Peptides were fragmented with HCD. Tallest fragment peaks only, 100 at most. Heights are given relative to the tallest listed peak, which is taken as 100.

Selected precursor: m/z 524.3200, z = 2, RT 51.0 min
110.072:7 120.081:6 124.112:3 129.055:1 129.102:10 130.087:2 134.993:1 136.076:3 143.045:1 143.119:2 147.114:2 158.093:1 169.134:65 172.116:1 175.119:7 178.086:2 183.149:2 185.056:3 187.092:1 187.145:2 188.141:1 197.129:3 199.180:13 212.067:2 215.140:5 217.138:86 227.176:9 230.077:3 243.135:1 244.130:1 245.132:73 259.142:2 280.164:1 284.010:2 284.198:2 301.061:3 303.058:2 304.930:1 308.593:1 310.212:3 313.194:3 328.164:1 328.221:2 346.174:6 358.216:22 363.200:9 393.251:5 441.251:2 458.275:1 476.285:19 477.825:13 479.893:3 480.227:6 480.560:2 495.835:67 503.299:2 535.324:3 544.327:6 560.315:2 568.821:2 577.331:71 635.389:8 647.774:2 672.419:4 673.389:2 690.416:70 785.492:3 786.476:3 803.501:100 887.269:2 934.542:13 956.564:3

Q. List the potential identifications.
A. LMLLTLSTR (highly likely)

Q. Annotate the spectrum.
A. [(158.093, "y1-NH3"), (175.119, "y1"), (187.145, "LT-CO internal"), (197.129, "LT-H2O internal"), (199.180, "LL-CO internal"), (215.140, "LT internal"), (217.138, "a2"), (227.176, "LL internal"), (245.132, "b2"), (259.142, "y2-NH3"), (280.164, "y5-H2O++"), (310.212, "LLT-H2O internal"), (328.221, "LLT internal"), (346.174, "y3-NH3"), (358.216, "b3"), (363.200, "y3"), (393.251, "y7-H2O++"), (458.275, "y4-H2O"), (476.285, "y4"), (577.331, "y5"), (673.389, "y6-NH3"), (690.416, "y6"), (785.492, "y7-H2O"), (786.476, "y7-NH3"), (803.501, "y7"), (934.542, "y8")]

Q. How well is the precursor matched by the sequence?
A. Calculated m/z: 524.3152; error: +9.2 ppm.

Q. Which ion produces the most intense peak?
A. That peak, m/z 803.501, is y7: the last 7 residues (LLTLSTR), charge 1+.

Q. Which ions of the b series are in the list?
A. b2 and b3.